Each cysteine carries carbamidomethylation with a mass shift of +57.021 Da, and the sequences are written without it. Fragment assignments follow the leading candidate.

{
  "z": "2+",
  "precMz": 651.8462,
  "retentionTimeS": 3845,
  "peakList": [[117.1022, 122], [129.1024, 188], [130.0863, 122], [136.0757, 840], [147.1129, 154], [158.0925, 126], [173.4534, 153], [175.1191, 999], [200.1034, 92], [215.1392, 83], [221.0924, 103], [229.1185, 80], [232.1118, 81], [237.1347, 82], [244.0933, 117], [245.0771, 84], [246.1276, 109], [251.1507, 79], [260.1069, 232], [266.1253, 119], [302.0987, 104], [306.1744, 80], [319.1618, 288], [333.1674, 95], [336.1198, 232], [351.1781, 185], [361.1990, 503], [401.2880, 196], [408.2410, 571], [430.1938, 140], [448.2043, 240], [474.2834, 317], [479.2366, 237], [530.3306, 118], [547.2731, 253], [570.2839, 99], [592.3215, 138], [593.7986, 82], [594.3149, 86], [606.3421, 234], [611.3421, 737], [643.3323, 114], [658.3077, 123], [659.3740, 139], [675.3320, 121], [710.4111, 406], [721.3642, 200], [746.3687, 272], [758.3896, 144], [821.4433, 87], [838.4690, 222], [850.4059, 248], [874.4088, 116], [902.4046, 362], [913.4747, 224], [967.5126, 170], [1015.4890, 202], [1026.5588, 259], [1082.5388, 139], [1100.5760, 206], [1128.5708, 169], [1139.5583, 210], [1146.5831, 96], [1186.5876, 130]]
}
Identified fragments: 175.1191 is y1 +R; 401.2880 is y3 +IL; 530.3306 is y4 +E; 659.3740 is y5 +E; 408.2410 is y6++ +R; 260.1069 is b2 +VC; 902.4046 is b7; 1015.4890 is b8 +I; 1128.5708 is b9 +L; 158.0925 is y1-NH3; 913.4747 is y7-NH3; 1026.5588 is y8-NH3; 1186.5876 is y9-NH3; 593.7986 is y9-NH3++; 232.1118 is a2; 874.4088 is a7; 1100.5760 is a9; 643.3323 is prec-NH3++
Candidate sequences:
  VCLDREEILR: 0.99
Elemental formula: C54H95N17O18S | Intensity explained: 33%
Further peaks fit a co-eluting peptide: NVHQLEELNEAQVEGDK/3 at m/z 651.32, with 147.1129 is y1; 319.1618 is y3; 351.1781 is b3; 448.2043 is y4; 479.2366 is b4; 547.2731 is y5; 592.3215 is b5; 675.3320 is y6; 721.3642 is b6; 746.3687 is y7; 850.4059 is b7

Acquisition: Origin (species): Fusobacterium nucleatum subsp. nucleatum ATCC 23726. Recorded for this sample: strain: ATCC 23726; material: cells; genome: NZ_CP028109.1. Protein cleavage by trypsin. Recorded with HCD fragmentation (instrument: Orbitrap Fusion).